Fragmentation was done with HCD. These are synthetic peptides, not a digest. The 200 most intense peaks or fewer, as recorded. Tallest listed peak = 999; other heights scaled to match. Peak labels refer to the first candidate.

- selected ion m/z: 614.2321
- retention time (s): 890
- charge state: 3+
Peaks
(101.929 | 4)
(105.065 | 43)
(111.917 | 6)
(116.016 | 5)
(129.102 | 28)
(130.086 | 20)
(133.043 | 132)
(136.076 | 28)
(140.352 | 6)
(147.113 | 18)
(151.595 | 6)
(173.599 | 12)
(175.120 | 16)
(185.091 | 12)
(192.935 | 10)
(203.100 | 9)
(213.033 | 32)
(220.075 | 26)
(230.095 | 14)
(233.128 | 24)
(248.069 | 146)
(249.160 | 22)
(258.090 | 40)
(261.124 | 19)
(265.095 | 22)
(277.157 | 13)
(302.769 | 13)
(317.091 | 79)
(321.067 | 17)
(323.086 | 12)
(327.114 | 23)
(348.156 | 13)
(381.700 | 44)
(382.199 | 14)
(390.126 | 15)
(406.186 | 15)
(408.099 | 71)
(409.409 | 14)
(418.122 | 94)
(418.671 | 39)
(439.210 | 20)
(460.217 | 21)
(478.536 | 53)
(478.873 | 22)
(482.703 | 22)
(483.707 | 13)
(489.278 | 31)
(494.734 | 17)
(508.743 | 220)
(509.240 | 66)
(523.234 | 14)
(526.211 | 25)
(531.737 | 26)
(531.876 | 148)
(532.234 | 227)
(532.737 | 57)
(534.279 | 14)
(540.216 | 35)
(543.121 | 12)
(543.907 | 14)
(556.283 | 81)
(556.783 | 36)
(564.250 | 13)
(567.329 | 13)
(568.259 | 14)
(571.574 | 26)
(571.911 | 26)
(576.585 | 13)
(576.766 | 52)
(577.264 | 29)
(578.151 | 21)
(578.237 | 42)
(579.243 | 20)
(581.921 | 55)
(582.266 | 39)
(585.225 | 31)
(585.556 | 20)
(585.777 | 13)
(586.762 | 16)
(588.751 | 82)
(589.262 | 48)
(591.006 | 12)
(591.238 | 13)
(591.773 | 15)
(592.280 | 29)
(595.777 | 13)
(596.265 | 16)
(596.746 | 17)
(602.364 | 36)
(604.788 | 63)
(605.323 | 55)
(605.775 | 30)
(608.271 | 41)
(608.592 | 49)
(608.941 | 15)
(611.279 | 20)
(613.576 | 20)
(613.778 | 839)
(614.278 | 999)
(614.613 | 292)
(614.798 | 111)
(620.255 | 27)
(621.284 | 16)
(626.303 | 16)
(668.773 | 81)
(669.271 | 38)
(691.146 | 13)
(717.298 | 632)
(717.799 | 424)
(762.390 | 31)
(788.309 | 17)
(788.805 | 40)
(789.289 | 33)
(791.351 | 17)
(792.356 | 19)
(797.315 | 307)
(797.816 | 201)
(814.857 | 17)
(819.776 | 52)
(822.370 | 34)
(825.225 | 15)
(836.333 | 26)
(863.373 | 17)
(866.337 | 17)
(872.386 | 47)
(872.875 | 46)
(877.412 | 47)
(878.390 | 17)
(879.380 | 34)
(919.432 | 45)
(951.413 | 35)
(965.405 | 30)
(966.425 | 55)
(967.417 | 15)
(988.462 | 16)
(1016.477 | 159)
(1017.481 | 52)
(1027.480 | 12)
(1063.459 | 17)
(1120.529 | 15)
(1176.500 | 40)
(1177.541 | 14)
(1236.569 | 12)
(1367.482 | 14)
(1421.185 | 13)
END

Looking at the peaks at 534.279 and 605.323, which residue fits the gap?
Spacing 71.044 -> alanine (A), residue mass 71.037.

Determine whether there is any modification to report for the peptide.
Yes, report carbamidomethylation on C2, carbamidomethylation on C3, carbamidomethylation on C5, carbamidomethylation on C6, carbamidomethylation on C10 and carbamidomethylation on C13.

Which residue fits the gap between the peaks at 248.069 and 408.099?
Measured gap 160.030 versus residue mass 160.031: a match to cysteine (C) with carbamidomethylation.

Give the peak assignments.
y(1) (175.120), y(3) (406.186), y(4) (534.279), y(5) (605.323), y(7) (822.370), y(8) (919.432), y(8)^2+ (460.217), y(9) (1016.477), y(9)^2+ (508.743), y(10) (1176.500), y(10)^2+ (588.751), y(11)^2+ (668.773), y(12)^2+ (717.298), y(12)^3+ (478.536), y(13)^2+ (797.315), y(13)^3+ (531.876), y(14)^3+ (585.225), b(2) (248.069), b(3) (408.099), b(6) (825.225), y(13)-17^2+ (788.805), a(2) (220.075), internal C[+57.0215]P-28 (230.095), internal C[+57.0215]P (258.090), internal C[+57.0215]C[+57.0215] (321.067), internal C[+57.0215]C[+57.0215]P (418.122), internal C[+57.0215]C[+57.0215]PC[+57.0215] (578.151), Imm-C(cam) (133.043), y(12)^3+ isotope (478.873), y(9)^2+ isotope (509.240), y(14)^3+ isotope (585.556), y(11)^2+ isotope (669.271), y(12)^2+ isotope (717.799), y(13)^2+ isotope (797.816), y(9) isotope (1017.481)

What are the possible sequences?
SC[+57.0215]C[+57.0215]PC[+57.0215]C[+57.0215]PPGC[+57.0215]AKC[+57.0215]AR, probability 99%